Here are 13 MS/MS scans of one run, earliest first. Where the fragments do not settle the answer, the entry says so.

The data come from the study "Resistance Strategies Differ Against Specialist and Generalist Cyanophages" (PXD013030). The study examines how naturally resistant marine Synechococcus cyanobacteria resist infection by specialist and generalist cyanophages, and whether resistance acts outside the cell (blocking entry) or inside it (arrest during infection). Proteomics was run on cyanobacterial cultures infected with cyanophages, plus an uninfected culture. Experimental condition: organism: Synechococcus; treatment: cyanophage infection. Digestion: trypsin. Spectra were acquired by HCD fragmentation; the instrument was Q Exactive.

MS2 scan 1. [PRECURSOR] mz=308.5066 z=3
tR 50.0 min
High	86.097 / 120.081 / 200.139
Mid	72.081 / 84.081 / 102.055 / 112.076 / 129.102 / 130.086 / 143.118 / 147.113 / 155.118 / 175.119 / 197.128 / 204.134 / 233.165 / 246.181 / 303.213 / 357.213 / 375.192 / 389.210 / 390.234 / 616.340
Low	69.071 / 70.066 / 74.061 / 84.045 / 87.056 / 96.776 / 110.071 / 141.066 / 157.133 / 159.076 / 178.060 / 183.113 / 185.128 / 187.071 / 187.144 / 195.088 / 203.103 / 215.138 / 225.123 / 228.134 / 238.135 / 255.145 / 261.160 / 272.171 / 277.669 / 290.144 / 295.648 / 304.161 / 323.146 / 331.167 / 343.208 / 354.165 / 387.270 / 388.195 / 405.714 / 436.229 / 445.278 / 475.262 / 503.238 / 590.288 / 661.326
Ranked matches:
* IGHGALAER (confidence 0.90)
Precursor error: -0.5 ppm
Explained intensity: 28%
Residues the ladder does not order: G2-H3, G4-A5, L6-A7
Assignments:
- E-H2O immonium, 84.045
- L/I immonium, 86.097
- E immonium, 102.055
- H immonium, 110.071
- a2, 143.118
- y1, 175.119
- y2, 304.161
- int(GHGA), 323.146
- y8++, 405.714
- b5, 436.229
- y6, 616.340

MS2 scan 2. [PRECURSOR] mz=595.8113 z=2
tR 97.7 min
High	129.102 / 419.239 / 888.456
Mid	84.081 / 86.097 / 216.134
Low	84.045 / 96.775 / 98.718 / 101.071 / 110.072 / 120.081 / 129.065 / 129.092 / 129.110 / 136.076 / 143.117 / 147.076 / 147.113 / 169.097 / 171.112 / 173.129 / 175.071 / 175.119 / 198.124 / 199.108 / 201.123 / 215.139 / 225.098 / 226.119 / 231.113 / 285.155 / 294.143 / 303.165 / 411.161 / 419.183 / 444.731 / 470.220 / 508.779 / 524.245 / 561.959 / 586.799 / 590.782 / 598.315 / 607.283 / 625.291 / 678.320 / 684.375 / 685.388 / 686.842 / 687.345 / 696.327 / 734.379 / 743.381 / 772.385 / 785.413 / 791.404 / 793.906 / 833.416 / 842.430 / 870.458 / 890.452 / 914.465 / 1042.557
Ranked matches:
* SSKPGSIDPFR (confidence 0.99)
Precursor error: -0.9 ppm
Explained intensity: 50%
Residues the ladder does not order: S6-D8, P9-F10
Assignments:
- K-NH3 immonium, 84.081
- L/I immonium, 86.097
- F immonium, 120.081
- a2, 147.076
- int(SI-CO), 173.129
- b2, 175.071
- y1, 175.119
- int(SK-H2O), 198.124
- int(SI), 201.123
- int(SK), 216.134
- b3-H2O, 285.155
- b3, 303.165
- y3, 419.239
- y8++, 444.731
- int(PGSID), 470.220
- y9++, 508.779
- y6, 734.379
- b8, 772.385
- y7, 791.404
- y8, 888.456

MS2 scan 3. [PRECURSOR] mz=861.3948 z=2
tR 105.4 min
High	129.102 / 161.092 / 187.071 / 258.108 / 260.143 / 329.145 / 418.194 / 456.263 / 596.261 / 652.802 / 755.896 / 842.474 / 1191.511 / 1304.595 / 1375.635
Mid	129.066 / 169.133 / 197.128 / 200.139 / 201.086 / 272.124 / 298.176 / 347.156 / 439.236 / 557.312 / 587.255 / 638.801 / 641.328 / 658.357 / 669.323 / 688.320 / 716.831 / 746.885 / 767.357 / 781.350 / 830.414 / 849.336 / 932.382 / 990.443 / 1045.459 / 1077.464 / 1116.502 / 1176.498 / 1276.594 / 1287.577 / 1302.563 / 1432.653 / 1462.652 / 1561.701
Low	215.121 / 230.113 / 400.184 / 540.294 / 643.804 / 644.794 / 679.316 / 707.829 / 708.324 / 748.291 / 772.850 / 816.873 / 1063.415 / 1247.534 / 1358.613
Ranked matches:
* KMPVTTGDC[Carbamidomethyl]SNIAGEAA (confidence 0.99)
Precursor error: -0.6 ppm
Explained intensity: 72%
Residues the ladder does not order: K1-M2, P3-V4, G7-D8
Assignments:
- int(AG), 129.066
- y2, 161.092
- int(PV-CO), 169.133
- int(GE), 187.071
- int(PV), 197.128
- int(EA), 201.086
- int(AGE), 258.108
- b2, 260.143
- y3-H2O, 272.124
- int(PVT), 298.176
- y4-H2O, 329.145
- y4, 347.156
- y5-H2O, 400.184
- y5, 418.194
- b4-NH3, 439.236
- b4, 456.263
- b5, 557.312
- b11-H2O++, 587.255
- b11++, 596.261
- b6-NH3, 641.328
- b12-H2O++, 643.804
- b12++, 652.802
- b6, 658.357
- b13-H2O++, 679.316
- b13++, 688.320
- b14-H2O++, 707.829
- b14-NH3++, 708.324
- b14++, 716.831
- b15++, 781.350
- b16++, 816.873
- b8, 830.414
- b9, 990.443
- b10, 1077.464
- b11, 1191.511
- a12, 1276.594
- b12-NH3, 1287.577
- b12, 1304.595
- b13-NH3, 1358.613
- b13, 1375.635
- b14, 1432.653
- y15, 1462.652
- b15, 1561.701

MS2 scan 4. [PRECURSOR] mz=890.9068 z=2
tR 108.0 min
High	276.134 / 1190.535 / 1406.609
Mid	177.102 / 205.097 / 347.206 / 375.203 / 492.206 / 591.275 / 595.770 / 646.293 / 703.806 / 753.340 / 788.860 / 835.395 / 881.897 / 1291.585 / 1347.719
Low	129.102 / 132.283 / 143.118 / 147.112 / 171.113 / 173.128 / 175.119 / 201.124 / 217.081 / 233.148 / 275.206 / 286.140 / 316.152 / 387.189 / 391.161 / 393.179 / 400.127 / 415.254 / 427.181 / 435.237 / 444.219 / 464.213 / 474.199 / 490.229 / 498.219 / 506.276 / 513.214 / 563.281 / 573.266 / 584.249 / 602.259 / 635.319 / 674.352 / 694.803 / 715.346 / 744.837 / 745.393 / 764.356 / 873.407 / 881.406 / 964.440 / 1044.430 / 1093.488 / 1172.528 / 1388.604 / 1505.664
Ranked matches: unassigned

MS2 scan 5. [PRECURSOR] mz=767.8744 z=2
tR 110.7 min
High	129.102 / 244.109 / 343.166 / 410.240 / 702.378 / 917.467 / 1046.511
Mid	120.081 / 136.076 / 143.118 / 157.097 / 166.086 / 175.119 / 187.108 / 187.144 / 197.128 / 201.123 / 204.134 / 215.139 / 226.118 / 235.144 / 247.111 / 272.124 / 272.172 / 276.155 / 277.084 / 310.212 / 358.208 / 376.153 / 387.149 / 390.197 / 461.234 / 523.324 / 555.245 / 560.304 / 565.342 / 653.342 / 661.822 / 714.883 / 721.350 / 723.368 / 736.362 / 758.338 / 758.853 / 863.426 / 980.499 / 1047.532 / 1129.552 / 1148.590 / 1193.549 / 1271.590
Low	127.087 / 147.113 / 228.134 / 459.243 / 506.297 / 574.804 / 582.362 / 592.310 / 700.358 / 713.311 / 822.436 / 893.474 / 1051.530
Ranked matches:
* VGDDPASAVYVANKE (confidence 0.99)
Precursor error: +2.0 ppm
Explained intensity: 26%
Residues the ladder does not order: V1-G2, K14-E15
Assignments:
- a2, 129.102
- Y immonium, 136.076
- b2, 157.097
- b3, 272.124
- y2, 276.155
- b4, 387.149
- y3, 390.197
- y4, 461.234
- b6, 555.245
- y5, 560.304
- y11++, 574.804
- b8, 713.311
- y6, 723.368
- y7, 822.436
- y8, 893.474
- y9, 980.499
- y10, 1051.530
- y11, 1148.590

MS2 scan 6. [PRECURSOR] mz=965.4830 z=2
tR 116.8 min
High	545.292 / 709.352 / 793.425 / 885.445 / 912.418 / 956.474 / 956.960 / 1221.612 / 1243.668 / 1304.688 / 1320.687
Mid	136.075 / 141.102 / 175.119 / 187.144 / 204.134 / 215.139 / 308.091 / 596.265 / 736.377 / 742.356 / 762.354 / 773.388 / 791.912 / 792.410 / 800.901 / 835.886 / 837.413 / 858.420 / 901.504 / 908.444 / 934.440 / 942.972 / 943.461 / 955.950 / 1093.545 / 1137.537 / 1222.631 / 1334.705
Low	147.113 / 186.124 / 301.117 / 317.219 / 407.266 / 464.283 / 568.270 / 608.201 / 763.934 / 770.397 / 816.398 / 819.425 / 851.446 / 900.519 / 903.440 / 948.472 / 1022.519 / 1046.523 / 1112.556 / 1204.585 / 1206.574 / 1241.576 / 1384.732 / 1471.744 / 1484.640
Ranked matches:
* TIDEHIQK[Carbamidomethyl]DQEEFLK (confidence 0.75)
* another sequence or form (confidence 0.25)
Assignments:
- y1, 147.113
- a2, 187.144
- b2, 215.139
- y3, 407.266
- a5, 568.270
- b5, 596.265
- b6, 709.352
- y11++, 736.377
- b12++, 762.354
- y12-H2O++, 791.912
- y12-H2O++ 13C, 792.410
- y12++, 800.901
- b13++, 835.886
- b7, 837.413
- y13++, 858.420
- y7, 908.444
- precursor-H2O++, 956.474
- precursor-NH3++, 956.960
- b8, 1022.519
- y8, 1093.545
- b9, 1137.537
- y9-NH3, 1204.585
- y9, 1221.612
- y10, 1334.705
- y11, 1471.744

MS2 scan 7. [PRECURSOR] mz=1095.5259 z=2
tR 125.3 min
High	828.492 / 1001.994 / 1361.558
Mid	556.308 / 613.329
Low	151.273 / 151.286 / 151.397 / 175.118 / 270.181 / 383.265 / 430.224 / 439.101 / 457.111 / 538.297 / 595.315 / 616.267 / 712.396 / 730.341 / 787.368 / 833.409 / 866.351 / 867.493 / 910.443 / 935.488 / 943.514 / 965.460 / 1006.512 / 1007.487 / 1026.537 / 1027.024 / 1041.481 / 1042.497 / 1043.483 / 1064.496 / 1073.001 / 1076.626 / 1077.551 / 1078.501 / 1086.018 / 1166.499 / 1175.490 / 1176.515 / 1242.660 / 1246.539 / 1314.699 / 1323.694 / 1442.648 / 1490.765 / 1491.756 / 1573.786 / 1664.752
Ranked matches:
* ADTGRDSYPGPEDPGVISVTR with an M+1 precursor (confidence 0.90)
Explained intensity: 66%
Residues the ladder does not order: A1-D2, T3-D6, S7-Y8, P9-E12, P14-T20
Assignments:
- y1, 175.118
- int(GVI), 270.181
- b6, 616.267
- y8, 828.492
- y9, 943.514
- y19++, 1001.994
- precursor-H2O++, 1086.018
- b12, 1246.539
- y13, 1323.694
- b13, 1361.558
- y15, 1573.786

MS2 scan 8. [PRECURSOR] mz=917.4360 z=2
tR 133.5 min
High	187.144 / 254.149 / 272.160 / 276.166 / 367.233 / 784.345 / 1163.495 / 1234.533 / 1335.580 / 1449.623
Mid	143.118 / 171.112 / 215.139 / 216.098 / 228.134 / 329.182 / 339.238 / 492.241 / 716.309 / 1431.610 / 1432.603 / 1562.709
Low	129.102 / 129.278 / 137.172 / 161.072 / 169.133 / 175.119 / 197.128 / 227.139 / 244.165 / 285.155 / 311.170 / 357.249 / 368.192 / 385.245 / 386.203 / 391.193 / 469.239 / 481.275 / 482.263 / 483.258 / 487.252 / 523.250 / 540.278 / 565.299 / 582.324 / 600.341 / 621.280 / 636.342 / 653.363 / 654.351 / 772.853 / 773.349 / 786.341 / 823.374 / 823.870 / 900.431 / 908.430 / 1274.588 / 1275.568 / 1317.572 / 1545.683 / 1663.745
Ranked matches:
* GITINTAHVEYETDS[Formyl]R (confidence 0.60)
* GITINTAHVEYET[Formyl]DSR (confidence 0.20)
* another sequence or form (confidence 0.20)
The site of the modification is ambiguous.
Assignments, assuming the first:
- a2, 143.118
- b2, 171.112
- y1, 175.119
- int(IT-CO), 187.144
- int(IT-H2O), 197.128
- int(IT), 215.139
- int(NT), 216.098
- int(IN), 228.134
- a3, 244.165
- b3-H2O, 254.149
- b3, 272.160
- int(TIN-H2O), 311.170
- int(TIN), 329.182
- a4, 357.249
- b4-H2O, 367.233
- b4, 385.245
- b5-H2O, 481.275
- b5-NH3, 482.263
- b6-H2O, 582.324
- b6, 600.341
- b7-H2O, 653.363
- b7-NH3, 654.351
- y12-H2O++, 716.309
- y13-NH3++, 773.349
- y14-H2O++, 823.374
- y14-NH3++, 823.870
- precursor-H2O++, 908.430
- y9, 1163.495
- y10, 1234.533
- y11-H2O, 1317.572
- y11, 1335.580
- y12-H2O, 1431.610
- y12-NH3, 1432.603
- y12, 1449.623
- y13-NH3, 1545.683
- y13, 1562.709
- y14, 1663.745

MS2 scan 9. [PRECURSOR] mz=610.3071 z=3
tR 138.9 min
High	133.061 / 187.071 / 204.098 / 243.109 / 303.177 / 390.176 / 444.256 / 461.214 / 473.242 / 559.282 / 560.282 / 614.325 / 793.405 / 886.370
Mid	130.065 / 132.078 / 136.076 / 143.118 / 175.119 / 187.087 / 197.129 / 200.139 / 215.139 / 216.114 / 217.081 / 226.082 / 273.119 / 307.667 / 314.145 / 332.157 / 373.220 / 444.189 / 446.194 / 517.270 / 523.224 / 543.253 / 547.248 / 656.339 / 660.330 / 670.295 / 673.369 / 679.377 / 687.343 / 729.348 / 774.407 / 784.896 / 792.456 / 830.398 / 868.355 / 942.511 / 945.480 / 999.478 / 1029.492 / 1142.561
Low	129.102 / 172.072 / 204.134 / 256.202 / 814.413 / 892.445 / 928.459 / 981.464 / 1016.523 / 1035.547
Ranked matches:
* GWSFRPSPNLQDAPTR (confidence 0.90)
Precursor error: -1.2 ppm
Explained intensity: 15%
Residues the ladder does not order: G1-W2, S3-N9, P14-T15
Assignments:
- y1, 175.119
- a2, 216.114
- y3, 373.220
- y4, 444.256
- y5, 559.282
- y6, 687.343
- y14-NH3++, 784.896
- y14++, 793.405
- b9, 1029.492

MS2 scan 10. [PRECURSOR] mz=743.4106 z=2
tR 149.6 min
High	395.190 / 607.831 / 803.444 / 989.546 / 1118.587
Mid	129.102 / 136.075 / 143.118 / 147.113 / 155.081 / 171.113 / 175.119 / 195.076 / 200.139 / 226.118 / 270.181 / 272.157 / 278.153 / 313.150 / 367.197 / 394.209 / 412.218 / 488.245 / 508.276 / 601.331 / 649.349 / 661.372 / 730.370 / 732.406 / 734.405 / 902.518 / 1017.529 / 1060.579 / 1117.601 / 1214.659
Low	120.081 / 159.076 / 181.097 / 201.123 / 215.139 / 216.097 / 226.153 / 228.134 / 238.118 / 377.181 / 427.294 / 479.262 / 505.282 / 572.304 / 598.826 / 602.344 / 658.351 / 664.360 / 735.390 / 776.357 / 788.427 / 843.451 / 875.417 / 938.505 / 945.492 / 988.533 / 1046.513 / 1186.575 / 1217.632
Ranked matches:
* LGTPGASVAAGVNLMK (confidence 0.99)
Precursor error: +3.1 ppm
Explained intensity: 59%
Residues the ladder does not order: L1-G2, G11-V12, N13-L14
Assignments:
- y1-H2O, 129.102
- a2, 143.118
- y1, 147.113
- int(PG), 155.081
- int(GT), 159.076
- b2, 171.113
- int(NL-CO), 200.139
- int(GAS), 216.097
- int(PGA), 226.118
- int(NL), 228.134
- b3, 272.157
- y2, 278.153
- int(GTPG), 313.150
- int(PGASV), 412.218
- b6-H2O, 479.262
- y4, 505.282
- y13-H2O++, 598.826
- y13++, 607.831
- y14-H2O++, 649.349
- y14++, 658.351
- y6, 661.372
- y7, 732.406
- precursor-H2O++, 734.405
- y8, 803.444
- y9, 902.518
- y10, 989.546
- y11, 1060.579
- y12, 1117.601
- y13, 1214.659

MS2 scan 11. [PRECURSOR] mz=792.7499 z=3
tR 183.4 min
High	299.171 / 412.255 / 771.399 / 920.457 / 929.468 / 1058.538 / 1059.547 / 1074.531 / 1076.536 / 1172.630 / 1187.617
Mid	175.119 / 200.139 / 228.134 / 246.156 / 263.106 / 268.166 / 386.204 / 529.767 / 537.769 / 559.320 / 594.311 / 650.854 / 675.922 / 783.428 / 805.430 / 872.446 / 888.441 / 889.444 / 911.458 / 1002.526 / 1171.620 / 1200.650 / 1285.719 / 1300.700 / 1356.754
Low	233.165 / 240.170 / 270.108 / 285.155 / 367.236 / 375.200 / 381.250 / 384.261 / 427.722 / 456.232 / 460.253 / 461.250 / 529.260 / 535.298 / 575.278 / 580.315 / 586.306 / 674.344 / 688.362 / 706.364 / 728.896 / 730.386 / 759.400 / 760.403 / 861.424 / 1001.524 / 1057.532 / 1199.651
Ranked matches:
* HIGVQGNVDPGLLFGTPDAIEAR (confidence 0.99)
Precursor error: +1.9 ppm
Explained intensity: 59%
Residues the ladder does not order: H1-Q5, G6-N7, P10-G11, A19-I20
Assignments:
- y1, 175.119
- int(VQ-CO), 200.139
- int(VQ), 228.134
- y2, 246.156
- int(PGL), 268.166
- int(DPG), 270.108
- int(GVQ), 285.155
- y3, 375.200
- int(PGLL), 381.250
- y7++, 386.204
- y8-H2O++, 427.722
- y9-H2O++, 456.232
- b11-NH3++, 529.260
- y10-H2O++, 529.767
- b5, 535.298
- b11++, 537.769
- y5, 559.320
- y11-H2O++, 586.306
- b12++, 594.311
- b13++, 650.854
- y6, 674.344
- b7, 706.364
- y14++, 728.896
- y7, 771.399
- b8, 805.430
- y8, 872.446
- y9-H2O, 911.458
- b9, 920.457
- y9, 929.468
- b20++, 1001.524
- b21-NH3++, 1057.532
- b11, 1074.531
- y10, 1076.536
- b12, 1187.617
- b13, 1300.700

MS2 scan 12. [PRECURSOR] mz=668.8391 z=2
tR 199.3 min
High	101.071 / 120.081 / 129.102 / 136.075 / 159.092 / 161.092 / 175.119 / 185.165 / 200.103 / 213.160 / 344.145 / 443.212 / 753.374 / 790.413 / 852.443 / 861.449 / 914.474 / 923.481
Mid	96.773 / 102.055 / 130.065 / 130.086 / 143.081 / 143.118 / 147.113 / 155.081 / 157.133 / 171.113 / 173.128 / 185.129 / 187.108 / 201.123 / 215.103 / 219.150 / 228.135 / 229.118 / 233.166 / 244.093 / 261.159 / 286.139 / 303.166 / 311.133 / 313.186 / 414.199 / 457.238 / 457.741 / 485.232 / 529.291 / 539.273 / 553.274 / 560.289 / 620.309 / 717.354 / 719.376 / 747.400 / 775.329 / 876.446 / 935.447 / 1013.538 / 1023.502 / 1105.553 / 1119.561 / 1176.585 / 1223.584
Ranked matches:
* LGDQAVSELLGAAA + a sodium ion in place of a proton (+21.982 Da) (site open) (confidence 0.90)
Assignments:
- Q immonium, 101.071
- y2-H2O, 143.081
- a2, 143.118
- y2, 161.092
- b2, 171.113
- int(GAA), 200.103
- b3, 286.139
- int(LGAA), 313.186
- b4, 414.199
- a5, 457.238
- b5, 485.232
- y8, 753.374
- y9, 852.443
- y10, 923.481
- b9, 935.447
- b11, 1105.553
- b12, 1176.585
- y13, 1223.584

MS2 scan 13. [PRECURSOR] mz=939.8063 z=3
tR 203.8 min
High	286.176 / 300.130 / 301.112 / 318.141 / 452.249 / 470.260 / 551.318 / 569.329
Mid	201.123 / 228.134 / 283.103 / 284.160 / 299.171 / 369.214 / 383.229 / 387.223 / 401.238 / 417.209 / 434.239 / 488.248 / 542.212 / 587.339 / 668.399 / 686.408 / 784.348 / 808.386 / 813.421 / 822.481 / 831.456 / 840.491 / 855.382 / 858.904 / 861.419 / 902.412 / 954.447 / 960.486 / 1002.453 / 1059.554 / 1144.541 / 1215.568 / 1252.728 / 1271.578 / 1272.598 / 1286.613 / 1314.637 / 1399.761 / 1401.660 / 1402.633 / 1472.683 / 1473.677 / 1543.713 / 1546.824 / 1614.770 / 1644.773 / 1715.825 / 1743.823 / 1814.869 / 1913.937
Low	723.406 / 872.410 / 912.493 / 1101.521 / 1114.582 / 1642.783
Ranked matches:
* SVVTTVVTAADAAGRFPSQNDLEAVQGN (confidence 0.90)
Precursor error: +1.1 ppm
Explained intensity: 49%
Residues the ladder does not order: S1-V3, T5-V6, T8-R15, P17-E23, Q26-N28
Assignments:
- int(VT), 201.123
- int(VQ), 228.134
- b3, 286.176
- int(AVQ), 299.171
- y3-H2O, 300.130
- y3-NH3, 301.112
- y3, 318.141
- b4-H2O, 369.214
- b4, 387.223
- int(VVTT), 401.238
- y4, 417.209
- b5-H2O, 470.260
- y5, 488.248
- b6-H2O, 569.329
- b6, 587.339
- b7-H2O, 668.399
- b7, 686.408
- y12, 1271.578
- b15, 1399.761
- b16, 1546.824